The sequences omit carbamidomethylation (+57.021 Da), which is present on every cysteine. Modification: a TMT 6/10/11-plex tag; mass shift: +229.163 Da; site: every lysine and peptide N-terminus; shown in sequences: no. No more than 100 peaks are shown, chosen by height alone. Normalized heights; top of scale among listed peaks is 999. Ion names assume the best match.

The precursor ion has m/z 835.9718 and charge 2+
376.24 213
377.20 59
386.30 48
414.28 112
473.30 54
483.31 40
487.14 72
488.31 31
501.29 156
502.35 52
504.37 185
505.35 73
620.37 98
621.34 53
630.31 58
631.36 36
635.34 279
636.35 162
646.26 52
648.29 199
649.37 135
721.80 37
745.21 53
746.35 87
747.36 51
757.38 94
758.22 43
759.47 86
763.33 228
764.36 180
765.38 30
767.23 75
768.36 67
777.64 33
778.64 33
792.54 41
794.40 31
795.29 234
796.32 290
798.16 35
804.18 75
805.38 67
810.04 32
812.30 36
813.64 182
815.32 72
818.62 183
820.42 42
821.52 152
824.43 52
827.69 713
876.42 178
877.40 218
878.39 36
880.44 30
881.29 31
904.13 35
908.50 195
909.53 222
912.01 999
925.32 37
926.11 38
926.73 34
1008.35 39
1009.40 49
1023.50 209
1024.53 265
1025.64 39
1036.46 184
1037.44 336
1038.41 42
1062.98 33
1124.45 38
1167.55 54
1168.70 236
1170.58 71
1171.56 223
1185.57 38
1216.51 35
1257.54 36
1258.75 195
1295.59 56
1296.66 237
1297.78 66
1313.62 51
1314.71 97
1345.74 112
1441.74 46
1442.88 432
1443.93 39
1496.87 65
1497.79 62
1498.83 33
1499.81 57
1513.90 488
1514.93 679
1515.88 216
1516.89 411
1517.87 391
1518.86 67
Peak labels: 376.24 [y1], 504.37 [y2], 635.34 [y3], 763.33 [y4], 876.42 [y5], 1023.50 [y6], 1170.58 [y7], 414.28 [b2], 501.29 [b3], 648.29 [b4], 795.29 [b5], 908.50 [b6], 1036.46 [b7], 1167.55 [b8], 1295.59 [b9], 746.35 [y4-NH3], 483.31 [b3-H2O], 630.31 [b4-H2O], 386.30 [a2], 473.30 [a3], 880.44 [a6], 620.37 [a4 or y8-H2O^2], 377.20 [y1 isotope], 502.35 [b3 isotope], 505.35 [y2 isotope], 747.36 [y4-NH3 isotope]
Ranking:
1. PSSFFLQMQK - secure
Share of listed intensity explained: 24%; Backbone bonds with an ion: 8 of 9; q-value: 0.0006; From protein: Cordon-bleu protein-like 1 (Cobll1, Q3UMF0); Residues: 946-955; Organism: Mus musculus

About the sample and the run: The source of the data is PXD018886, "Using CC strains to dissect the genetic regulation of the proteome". The sample under study is from Mus musculus. Sample conditions: material: liver; strain: Collaborative Cross inbred strains (mixed); mixed: 10 Collaborative Cross mice of both sexes plus pooled reference channel. Digested with trypsin. The spectra come from Orbitrap Fusion Lumos, and fragmentation was by CID. Fragment m/z values are accurate only to about 0.5.